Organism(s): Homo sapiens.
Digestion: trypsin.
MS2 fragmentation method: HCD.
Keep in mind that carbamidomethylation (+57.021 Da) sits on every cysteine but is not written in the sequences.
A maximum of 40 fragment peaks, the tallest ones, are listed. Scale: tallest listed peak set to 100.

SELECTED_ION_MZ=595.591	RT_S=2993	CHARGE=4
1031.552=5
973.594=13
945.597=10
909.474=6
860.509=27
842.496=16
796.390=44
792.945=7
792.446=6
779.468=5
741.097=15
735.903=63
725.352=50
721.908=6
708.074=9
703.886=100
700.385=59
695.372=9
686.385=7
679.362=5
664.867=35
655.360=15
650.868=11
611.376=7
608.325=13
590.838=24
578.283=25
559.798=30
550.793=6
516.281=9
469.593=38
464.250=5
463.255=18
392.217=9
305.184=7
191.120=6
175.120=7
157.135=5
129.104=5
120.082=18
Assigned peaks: 175.120 y1+, 590.838 y9++, 655.360 y10++, 703.886 y11++, 469.593 y11+++, 708.074 y17+++, 741.097 y18+++, 860.509 b8+, 973.594 b9+, 695.372 y11-NH3++, 842.496 b8-H2O+, 945.597 a9+, 120.082 immonium F
Peptide call: GTVIRVFSIPEGQKLFEFRR (90%)
PTMs: none | Chemical formula: C110H175N31O28 | Cleavages seen: 7 of 19 | Protein's organism: Homo sapiens | Precursor neutral mass: 2378.335 Da | Stretches of unproven order: G1-T2, I4-S8, G12-R19